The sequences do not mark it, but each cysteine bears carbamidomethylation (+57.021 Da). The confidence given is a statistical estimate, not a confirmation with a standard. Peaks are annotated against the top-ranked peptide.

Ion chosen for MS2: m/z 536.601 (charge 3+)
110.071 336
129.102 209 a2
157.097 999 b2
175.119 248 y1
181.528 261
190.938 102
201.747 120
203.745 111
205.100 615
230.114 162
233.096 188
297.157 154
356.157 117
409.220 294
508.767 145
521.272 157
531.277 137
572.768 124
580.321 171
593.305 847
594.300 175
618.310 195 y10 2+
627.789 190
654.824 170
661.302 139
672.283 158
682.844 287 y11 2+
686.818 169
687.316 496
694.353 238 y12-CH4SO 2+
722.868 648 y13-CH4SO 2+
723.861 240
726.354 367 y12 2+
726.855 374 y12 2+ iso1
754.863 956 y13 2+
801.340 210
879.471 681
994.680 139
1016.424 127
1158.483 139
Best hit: VGSEIERMGLVM(ox)DR
Match confidence: 0.50
Other possibilities: VGSEIERM(ox)GLVMDR (0.35)
The doubt is over which residue is modified.
Protein: Heterogeneous nuclear ribonucleoprotein M (HNRNPM, P52272)
Protein positions: 430-443
Species: Homo sapiens
Neutral mass: 1606.781 Da

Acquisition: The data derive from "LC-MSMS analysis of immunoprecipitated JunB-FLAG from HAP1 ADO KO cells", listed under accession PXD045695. This sample is of Homo sapiens origin. Recorded for this sample: strain: HAP1; material: cells; genotype: ADO knockout, transfected with JUNB-FLAG plasmid; health: chronic myelogenous leukemia derived cell line; treatment: non-targeting control siRNA; dose: 25 nM siRNA; medium: IMDM; extract: JUNB-FLAG immunoprecipitation (Flag-Trap), Arg-C digest. The fragmentation method was HCD, and the measurements were made on Orbitrap Eclipse.